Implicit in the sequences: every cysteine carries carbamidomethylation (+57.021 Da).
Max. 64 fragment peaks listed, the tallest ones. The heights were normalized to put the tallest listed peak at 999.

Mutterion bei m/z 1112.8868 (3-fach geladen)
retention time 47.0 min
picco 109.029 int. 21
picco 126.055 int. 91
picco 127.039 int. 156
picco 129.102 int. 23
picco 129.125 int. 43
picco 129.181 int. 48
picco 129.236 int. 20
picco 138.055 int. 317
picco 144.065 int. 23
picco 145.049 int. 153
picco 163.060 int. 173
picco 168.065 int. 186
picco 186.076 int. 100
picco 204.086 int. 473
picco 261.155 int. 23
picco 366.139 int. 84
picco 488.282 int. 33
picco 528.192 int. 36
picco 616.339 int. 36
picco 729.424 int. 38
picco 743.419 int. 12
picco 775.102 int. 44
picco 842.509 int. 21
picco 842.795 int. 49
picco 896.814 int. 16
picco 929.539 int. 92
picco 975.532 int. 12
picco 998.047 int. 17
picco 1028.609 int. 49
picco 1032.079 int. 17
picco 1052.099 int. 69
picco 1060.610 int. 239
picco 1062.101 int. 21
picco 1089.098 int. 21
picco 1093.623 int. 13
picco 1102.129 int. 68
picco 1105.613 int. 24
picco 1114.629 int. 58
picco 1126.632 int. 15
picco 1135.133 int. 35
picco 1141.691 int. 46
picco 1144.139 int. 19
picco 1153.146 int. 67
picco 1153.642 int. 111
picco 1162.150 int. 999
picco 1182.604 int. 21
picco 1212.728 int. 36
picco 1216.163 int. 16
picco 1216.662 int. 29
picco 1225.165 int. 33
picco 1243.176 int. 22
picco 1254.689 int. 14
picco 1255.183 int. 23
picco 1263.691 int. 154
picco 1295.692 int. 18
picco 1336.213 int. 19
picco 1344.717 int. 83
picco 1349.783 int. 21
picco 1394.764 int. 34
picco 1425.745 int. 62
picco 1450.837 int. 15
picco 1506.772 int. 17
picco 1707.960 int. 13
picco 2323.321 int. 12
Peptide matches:
1. ISKIN[+1216.4229]NTHALVSLLQNLNK (good, 90%)
Modified residues: an N-glycan of composition HexNAc2Hex5 on N5 | Precursor mass error: +1.3 ppm | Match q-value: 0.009 | Taxon: Homo sapiens | Residues the ladder does not order: I1-N6, N16-L17, N18-K19
Peak identities:
Y1^2+: 1162.15
ox HexNAc: 204.09
ox HexNAc fragment: 138.06
Y0^2+: 1060.61
ox HexNAc-2H2O: 168.07
Y2^2+: 1263.69
ox HexNAc-H2O: 186.08
y8: 929.54
ox HexHexNAc: 366.14
Y3^2+: 1344.72
Y4^2+: 1425.75
Y2^3+: 842.80
y9: 1028.61
y10: 1141.69
Y1^3+: 775.10
y6: 729.42
y5: 616.34
y11: 1212.73
ox Hex2HexNAc: 528.19
y4: 488.28
y2: 261.16
y1-18: 129.10
ox HexNAc fragment: 144.07
y12: 1349.78
y7: 842.51
Y5^2+: 1506.77
Y3^3+: 896.81
y13: 1450.84

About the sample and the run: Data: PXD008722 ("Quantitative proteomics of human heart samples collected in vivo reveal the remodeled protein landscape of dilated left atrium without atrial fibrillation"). The sample originates from Homo sapiens. The digest was prepared with trypsin. The mass spectrometer used was Q Exactive, with HCD as the fragmentation method.